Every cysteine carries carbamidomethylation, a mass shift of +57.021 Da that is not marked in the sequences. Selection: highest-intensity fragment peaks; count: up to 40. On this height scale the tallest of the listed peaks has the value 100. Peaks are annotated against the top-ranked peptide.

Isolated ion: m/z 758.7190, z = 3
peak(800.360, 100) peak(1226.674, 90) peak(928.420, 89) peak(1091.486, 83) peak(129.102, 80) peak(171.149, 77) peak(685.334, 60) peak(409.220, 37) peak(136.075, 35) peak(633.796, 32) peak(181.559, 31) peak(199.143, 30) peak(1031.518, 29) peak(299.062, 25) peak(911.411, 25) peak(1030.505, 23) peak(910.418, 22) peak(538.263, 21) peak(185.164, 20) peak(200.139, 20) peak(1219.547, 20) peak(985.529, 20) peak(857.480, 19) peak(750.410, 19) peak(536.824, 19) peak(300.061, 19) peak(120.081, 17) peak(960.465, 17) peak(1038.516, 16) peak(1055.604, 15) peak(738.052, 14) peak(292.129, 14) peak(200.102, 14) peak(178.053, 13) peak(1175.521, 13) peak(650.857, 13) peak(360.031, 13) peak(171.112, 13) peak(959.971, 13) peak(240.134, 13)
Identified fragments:
409.220,y3
538.263,y4
685.334,y5
800.360,y6
928.420,y7
1091.486,y8
1219.547,y9
1038.516,y17(2+)
199.143,b2
1055.604,b10
910.418,y7-H2O
959.971,b17-H2O(2+)
960.465,b17-NH3(2+)
171.149,a2
171.112,internal-VA
200.139,internal-AK
292.129,internal-QY
120.081,immonium F
136.075,immonium Y
Interpretation: VVAKKSLAEEQYQDFEARY (fairly high, 90%)
Modified residues: none | Chemical formula: C102H156N26O33 | Precursor mass error: +1.0 ppm | Intensity explained: 56% | Bond coverage: 8 of 18 | Neutral mass: 2273.135 Da

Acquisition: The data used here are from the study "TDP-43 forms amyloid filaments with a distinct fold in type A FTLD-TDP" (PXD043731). The sample under study is from Homo sapiens. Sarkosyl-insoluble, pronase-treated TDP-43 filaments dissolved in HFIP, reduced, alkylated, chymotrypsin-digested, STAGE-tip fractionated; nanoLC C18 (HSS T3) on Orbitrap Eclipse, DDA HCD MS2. Proteins were subjected to digestion with chymotrypsin. Acquisition: HCD on Orbitrap Eclipse.